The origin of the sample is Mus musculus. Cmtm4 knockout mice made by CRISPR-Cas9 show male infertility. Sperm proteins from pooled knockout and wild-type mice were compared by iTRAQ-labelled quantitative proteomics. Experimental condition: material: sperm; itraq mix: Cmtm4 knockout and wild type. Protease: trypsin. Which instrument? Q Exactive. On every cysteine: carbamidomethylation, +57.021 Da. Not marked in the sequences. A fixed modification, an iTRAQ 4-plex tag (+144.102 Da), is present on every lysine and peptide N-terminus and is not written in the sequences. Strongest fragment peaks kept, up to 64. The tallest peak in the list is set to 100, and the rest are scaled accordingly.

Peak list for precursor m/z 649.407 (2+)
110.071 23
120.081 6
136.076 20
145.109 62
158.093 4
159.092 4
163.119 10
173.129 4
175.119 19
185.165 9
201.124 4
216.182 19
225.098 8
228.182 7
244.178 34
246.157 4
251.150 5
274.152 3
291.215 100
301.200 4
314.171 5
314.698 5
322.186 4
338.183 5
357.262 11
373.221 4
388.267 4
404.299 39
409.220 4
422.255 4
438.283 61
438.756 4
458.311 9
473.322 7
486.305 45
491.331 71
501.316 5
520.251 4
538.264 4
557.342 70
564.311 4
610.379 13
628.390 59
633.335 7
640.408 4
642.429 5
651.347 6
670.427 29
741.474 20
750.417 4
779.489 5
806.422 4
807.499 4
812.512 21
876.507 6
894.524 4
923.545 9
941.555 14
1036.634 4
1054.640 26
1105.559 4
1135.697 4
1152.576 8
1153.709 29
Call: VLEALHSIK (prob. 99%)
Mods: only the fixed ones | Calculated monoisotopic mass: 1296.8009 Da | Backbone bonds with an ion: 8 of 8 | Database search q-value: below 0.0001 | Taxon: Mus musculus | Observed mass: 1296.799 Da
Annotation: imm. H = 110.07, whole tag = 145.11, SI-CO internal = 173.13, SI internal = 201.12, a1 = 216.18, HS internal = 225.10, b1 = 244.18, LH internal = 251.15, y1 = 291.22, LEA internal = 314.17, y4 2+ = 314.70, ALH internal = 322.19, LHS internal = 338.18, b2 = 357.26, y2 = 404.30, ALHS internal = 409.22, b7-H2O 2+ = 438.76, a3 = 458.31, y3-H2O = 473.32, b3 = 486.31, y3 = 491.33, b4 = 557.34, y4-H2O = 610.38, y4 = 628.39, p-H2O 2+ = 640.41, a5 = 642.43, b5 = 670.43, y5 = 741.47, y6 = 812.51, b7-H2O = 876.51, b7 = 894.52, y7-H2O = 923.55, y7 = 941.56, y8-H2O = 1036.63, y8 = 1054.64